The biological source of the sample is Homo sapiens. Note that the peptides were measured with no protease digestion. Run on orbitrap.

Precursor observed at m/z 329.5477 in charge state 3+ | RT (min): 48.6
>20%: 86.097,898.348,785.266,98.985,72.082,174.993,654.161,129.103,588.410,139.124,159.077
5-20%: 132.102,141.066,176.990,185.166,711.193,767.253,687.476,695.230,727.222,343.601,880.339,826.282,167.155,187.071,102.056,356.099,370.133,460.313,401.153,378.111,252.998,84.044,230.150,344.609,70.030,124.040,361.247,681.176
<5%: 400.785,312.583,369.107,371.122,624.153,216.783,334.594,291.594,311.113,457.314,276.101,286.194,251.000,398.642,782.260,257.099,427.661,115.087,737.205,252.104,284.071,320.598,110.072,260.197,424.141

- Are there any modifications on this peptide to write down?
  No, none.

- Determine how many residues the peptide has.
  It has 9 residues.

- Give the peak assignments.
  132.10,y1 +I
260.20,y2 +K
361.25,y3 +T
460.31,y4 +V
588.41,y5 +K
687.48,y6 +V
400.79,y7^2+ +L
187.07,b2 +GE
286.19,y5-17^2+
159.08,a2
457.31,internal KVTK
72.08,immonium V
84.04,immonium E-18
86.10,immonium L/I
102.06,immonium E

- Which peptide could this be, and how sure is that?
  GELVKVTKI
Probability correct: 99%
Other contenders: none found

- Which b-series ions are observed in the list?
  b2.